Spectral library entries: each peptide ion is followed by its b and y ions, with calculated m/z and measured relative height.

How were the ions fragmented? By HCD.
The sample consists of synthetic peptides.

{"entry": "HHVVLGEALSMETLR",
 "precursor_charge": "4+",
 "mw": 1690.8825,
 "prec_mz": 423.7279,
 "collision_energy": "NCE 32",
 "Mz": [175.119, 237.135, 258.142, 275.125, 288.203, 293.677, 322.187, 325.171, 368.687, 374.194, 386.709, 389.251, 422.227, 473.262, 518.293, 522.285, 586.346, 643.367, 649.334, 736.366, 772.410, 843.447, 920.487, 956.531],
 "relInt": [350, 80, 30, 350, 110, 60, 130, 30, 20, 280, 460, 530, 220, 350, 1000, 20, 220, 250, 450, 530, 530, 490, 20, 30],
 "ann": ["y1", "b4(2+)", "b7(3+)", "b2", "y2", "b5(2+)", "b6(2+)", "y5(2+)", "y6(2+)", "b3", "b7(2+)", "y3", "b8(2+)", "b4", "y4", "b10(2+)", "b5", "b6", "y5", "y6", "b7", "b8", "y8", "b9"]}

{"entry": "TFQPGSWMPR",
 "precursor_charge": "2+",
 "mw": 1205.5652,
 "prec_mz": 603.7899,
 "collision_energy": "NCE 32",
 "Mz": [175.119, 249.123, 272.172, 377.182, 403.212, 415.703, 589.292, 676.324, 733.345, 830.398, 958.456],
 "relInt": [20, 150, 100, 50, 80, 60, 50, 30, 80, 1000, 110],
 "ann": ["y1", "b2", "y2", "b3", "y3", "y7(2+)", "y4", "y5", "y6", "y7", "y8"]}

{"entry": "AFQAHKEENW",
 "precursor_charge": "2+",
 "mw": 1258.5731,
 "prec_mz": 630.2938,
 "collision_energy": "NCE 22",
 "Mz": [205.097, 219.113, 319.140, 347.171, 418.208, 448.183, 521.241, 528.249, 555.267, 594.775, 683.362, 705.320, 812.405, 842.379, 913.416, 941.448, 1041.475, 1055.490],
 "relInt": [280, 270, 290, 380, 170, 120, 690, 1000, 250, 300, 120, 360, 150, 530, 630, 430, 230, 260],
 "ann": ["y1", "b2", "y2", "b3", "b4", "y3", "y8(2+)", "b9(2+)", "b5", "y9(2+)", "b6", "y5", "b7", "y6", "y7", "b8", "y8", "b9"]}

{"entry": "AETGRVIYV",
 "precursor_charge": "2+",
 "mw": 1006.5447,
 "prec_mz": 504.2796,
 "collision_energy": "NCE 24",
 "Mz": [118.086, 201.087, 281.150, 302.135, 307.666, 364.208, 394.234, 404.240, 445.740, 515.257, 614.326, 706.425, 727.410, 807.472, 890.473, 936.515],
 "relInt": [190, 340, 670, 30, 20, 70, 10, 50, 150, 20, 120, 120, 1000, 780, 440, 20],
 "ann": ["y1", "b2", "y2", "b3", "b6(2+)", "b7(2+)", "y3", "y7(2+)", "b8(2+)", "b5", "b6", "y6", "b7", "y7", "b8", "y8"]}

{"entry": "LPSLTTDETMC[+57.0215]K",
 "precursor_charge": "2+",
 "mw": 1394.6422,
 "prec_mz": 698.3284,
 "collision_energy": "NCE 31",
 "Mz": [147.113, 211.144, 298.176, 307.143, 411.260, 438.184, 512.308, 539.232, 641.786, 668.274, 728.383, 783.301, 884.349, 985.396, 1098.481, 1185.513, 1282.565],
 "relInt": [80, 170, 290, 280, 60, 120, 30, 140, 1000, 160, 20, 170, 390, 720, 290, 690, 130],
 "ann": ["y1", "b2", "b3", "y2", "b4", "y3", "b5", "y4", "y11(2+)", "y5", "b7", "y6", "y7", "y8", "y9", "y10", "y11"]}

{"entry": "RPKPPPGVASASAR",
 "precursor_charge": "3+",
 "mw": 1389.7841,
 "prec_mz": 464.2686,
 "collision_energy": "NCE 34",
 "Mz": [175.119, 240.158, 246.132, 246.156, 254.161, 288.684, 333.188, 337.211, 365.722, 382.256, 404.225, 408.222, 415.256, 450.774, 456.749, 479.309, 491.257, 494.290, 505.275, 529.809, 562.294, 576.362, 661.363, 718.384, 730.436, 815.437, 900.541, 912.490, 1009.543],
 "relInt": [110, 330, 10, 20, 750, 270, 140, 40, 110, 180, 260, 70, 230, 80, 190, 220, 720, 40, 90, 10, 1000, 60, 150, 460, 160, 580, 20, 90, 20],
 "ann": ["y1", "b4(2+)", "y5(2+)", "y2", "b2", "b5(2+)", "y3", "b6(2+)", "b7(2+)", "b3", "y4", "y9(2+)", "b8(2+)", "b9(2+)", "y10(2+)", "b4", "y5", "b10(2+)", "y11(2+)", "b11(2+)", "y6", "b5", "y7", "y8", "b7", "y9", "b9", "y10", "y11"]}

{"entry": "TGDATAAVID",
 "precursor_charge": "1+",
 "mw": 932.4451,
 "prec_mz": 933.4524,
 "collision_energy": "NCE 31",
 "Mz": [159.076, 247.129, 274.103, 345.140, 446.188, 517.225, 588.262, 687.331, 800.415],
 "relInt": [29, 129, 300, 414, 186, 357, 1000, 529, 43],
 "ann": ["b2", "y2", "b3", "b4", "b5", "b6", "b7", "b8", "b9"]}

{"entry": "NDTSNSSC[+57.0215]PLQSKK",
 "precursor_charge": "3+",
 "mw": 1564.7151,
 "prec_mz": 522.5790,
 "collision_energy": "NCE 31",
 "Mz": [147.113, 230.077, 275.208, 331.125, 350.721, 362.240, 418.157, 430.737, 474.253, 490.298, 517.769, 574.790, 603.382, 618.306, 668.830, 700.435, 726.343, 860.466, 947.498, 1034.530, 1148.573],
 "relInt": [189, 446, 54, 108, 257, 162, 27, 122, 122, 162, 459, 473, 95, 703, 797, 1000, 365, 216, 189, 149, 54],
 "ann": ["y1", "b2", "y2", "b3", "y6(2+)", "y3", "b4", "y7(2+)", "y8(2+)", "y4", "y9(2+)", "y10(2+)", "y5", "y11(2+)", "y12(2+)", "y6", "y13(2+)", "y7", "y8", "y9", "y10"]}

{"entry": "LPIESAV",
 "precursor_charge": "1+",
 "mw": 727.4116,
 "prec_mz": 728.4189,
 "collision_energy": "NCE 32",
 "Mz": [118.086, 189.123, 211.144, 324.228, 405.198, 453.271, 540.303, 611.340, 615.335],
 "relInt": [40, 90, 1000, 260, 50, 540, 200, 110, 280],
 "ann": ["y1", "y2", "b2", "b3", "y4", "b4", "b5", "b6", "y6"]}

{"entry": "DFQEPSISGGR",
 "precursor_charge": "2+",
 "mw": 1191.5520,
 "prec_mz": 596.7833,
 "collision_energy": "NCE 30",
 "Mz": [263.103, 289.162, 337.185, 376.194, 391.161, 489.278, 520.204, 576.310, 673.363, 802.405, 930.464],
 "relInt": [130, 30, 90, 90, 120, 20, 60, 40, 1000, 240, 90],
 "ann": ["b2", "y3", "y7(2+)", "y4", "b3", "y5", "b4", "y6", "y7", "y8", "y9"]}

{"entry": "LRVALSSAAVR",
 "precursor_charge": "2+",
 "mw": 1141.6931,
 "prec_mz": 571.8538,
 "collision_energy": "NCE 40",
 "Mz": [175.119, 270.192, 274.187, 345.224, 364.227, 369.261, 399.745, 416.262, 503.294, 515.312, 590.326, 640.414, 703.410, 727.446, 774.447, 798.483, 869.520, 873.515, 968.589],
 "relInt": [1000, 140, 40, 30, 30, 20, 30, 30, 60, 80, 210, 40, 160, 70, 310, 130, 260, 420, 50],
 "ann": ["y1", "b2", "y2", "y3", "b7(2+)", "b3", "b8(2+)", "y4", "y5", "y10(2+)", "y6", "b6", "y7", "b7", "y8", "b8", "b9", "y9", "b10"]}

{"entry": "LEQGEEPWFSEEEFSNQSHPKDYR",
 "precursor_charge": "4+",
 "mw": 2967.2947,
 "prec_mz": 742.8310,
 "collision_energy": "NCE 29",
 "Mz": [175.119, 243.134, 338.182, 339.682, 371.193, 408.212, 411.199, 428.214, 451.728, 453.209, 460.221, 515.757, 557.257, 572.778, 581.304, 589.264, 616.294, 618.275, 667.298, 678.357, 686.299, 689.829, 729.324, 754.350, 761.675, 783.352, 815.416, 818.871, 883.392, 902.448, 909.397, 926.908, 952.411, 969.431, 1000.443, 1030.506, 1093.482, 1116.500, 1142.009, 1144.549, 1203.532, 1206.530, 1231.581, 1299.562, 1378.650, 1461.617],
 "relInt": [70, 250, 1000, 30, 100, 30, 20, 20, 30, 80, 30, 30, 130, 120, 30, 20, 330, 20, 20, 560, 220, 480, 20, 370, 160, 130, 110, 500, 270, 110, 30, 750, 50, 290, 340, 50, 50, 70, 120, 30, 20, 20, 60, 50, 20, 10],
 "ann": ["y1", "b2", "y2", "y5(2+)", "b3", "y6(2+)", "y10(3+)", "b4", "y7(2+)", "y3", "y11(3+)", "y8(2+)", "b5", "y9(2+)", "y4", "y14(3+)", "y10(2+)", "y15(3+)", "y16(3+)", "y5", "b6", "y11(2+)", "y17(3+)", "y12(2+)", "y18(3+)", "b7", "y6", "y13(2+)", "y14(2+)", "y7", "y22(3+)", "y15(2+)", "y23(3+)", "b8", "y16(2+)", "y8", "y17(2+)", "b9", "y18(2+)", "y9", "b10", "y19(2+)", "y10", "y21(2+)", "y11", "b12"]}